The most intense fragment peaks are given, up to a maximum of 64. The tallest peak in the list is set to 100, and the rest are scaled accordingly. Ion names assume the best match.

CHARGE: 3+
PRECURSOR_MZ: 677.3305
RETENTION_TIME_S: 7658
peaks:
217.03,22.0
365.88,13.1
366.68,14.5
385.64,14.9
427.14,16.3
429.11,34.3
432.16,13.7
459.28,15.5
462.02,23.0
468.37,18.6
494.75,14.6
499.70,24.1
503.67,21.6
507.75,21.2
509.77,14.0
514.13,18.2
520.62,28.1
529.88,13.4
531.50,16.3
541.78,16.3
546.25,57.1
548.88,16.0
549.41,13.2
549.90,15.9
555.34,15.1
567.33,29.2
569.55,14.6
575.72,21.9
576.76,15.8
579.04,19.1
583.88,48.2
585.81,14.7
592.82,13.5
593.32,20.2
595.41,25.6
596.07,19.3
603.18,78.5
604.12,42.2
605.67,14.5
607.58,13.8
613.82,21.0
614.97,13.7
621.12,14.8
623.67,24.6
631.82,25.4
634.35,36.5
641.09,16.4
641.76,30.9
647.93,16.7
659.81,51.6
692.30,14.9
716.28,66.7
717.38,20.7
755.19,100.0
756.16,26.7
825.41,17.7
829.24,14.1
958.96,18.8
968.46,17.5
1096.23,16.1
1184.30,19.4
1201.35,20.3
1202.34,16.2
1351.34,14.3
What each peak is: 432.16: y4+ | 546.25: y6+ | 603.18: y7+ | 641.09: b5+ | 716.28: y8+ | 717.38: y8+ 13C | 755.19: b6+ | 756.16: b6+ 13C | 825.41: y16++ | 829.24: y9+ | 1201.35: b10+ | 1202.34: b10+ 13C
Top candidate: HQDM[+15.9949]LNPFDSLLGGGGLSR
Probability: 0.99
PTMs: oxidation on M4 | Molecular formula: C86H136N26O29S | Intensity explained: 30% | Bond coverage: 8 of 18 | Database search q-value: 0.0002 | Organism: Cupriavidus necator

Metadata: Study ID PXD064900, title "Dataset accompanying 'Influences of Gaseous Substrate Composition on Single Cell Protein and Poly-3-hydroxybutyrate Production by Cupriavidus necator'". organism=Cupriavidus necator H16. Sample conditions: strain: H16 (ATCC 17699); material: cell pellet; medium: defined minimal medium DSM 55 modified. The digest was prepared with trypsin. These spectra were measured on Orbitrap Fusion Lumos. MS2 resolution: low (0.5 m/z tolerance).